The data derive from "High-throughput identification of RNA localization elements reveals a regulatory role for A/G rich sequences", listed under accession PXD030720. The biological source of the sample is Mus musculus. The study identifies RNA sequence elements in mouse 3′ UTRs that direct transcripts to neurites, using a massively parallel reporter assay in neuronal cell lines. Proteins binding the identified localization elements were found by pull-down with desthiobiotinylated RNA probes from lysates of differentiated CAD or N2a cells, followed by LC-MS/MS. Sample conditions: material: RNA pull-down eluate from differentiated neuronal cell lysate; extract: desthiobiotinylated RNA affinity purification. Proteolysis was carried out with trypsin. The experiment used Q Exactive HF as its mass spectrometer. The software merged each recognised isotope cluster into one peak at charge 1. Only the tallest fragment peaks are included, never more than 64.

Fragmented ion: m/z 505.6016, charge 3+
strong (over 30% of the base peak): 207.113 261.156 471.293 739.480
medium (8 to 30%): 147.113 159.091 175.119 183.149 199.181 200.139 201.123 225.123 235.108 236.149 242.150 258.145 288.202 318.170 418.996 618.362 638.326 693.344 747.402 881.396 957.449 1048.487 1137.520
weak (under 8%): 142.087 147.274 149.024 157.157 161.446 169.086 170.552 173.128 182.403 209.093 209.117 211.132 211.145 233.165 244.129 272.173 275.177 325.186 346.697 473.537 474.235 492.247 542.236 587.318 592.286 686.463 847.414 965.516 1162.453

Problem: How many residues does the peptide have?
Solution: It has 13 residues.

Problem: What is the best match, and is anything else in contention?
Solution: SFLSGLYEFPLNK [0.99]

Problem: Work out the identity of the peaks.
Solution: y1 at 147.113, y2 at 261.156, y4 at 471.293, y4++ at 236.149, y5 at 618.362, y6 at 747.402, b2 at 235.108, b5 at 492.247, y2-NH3 at 244.129, b5-H2O at 474.235, b6-H2O at 587.318, a2 at 207.113, int(LS-CO) at 173.128, int(PL-CO) at 183.149, int(LS) at 201.123, int(PL) at 211.145, int(LSG) at 258.145, int(PLN) at 325.186

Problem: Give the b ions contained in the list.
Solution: b2 and b5.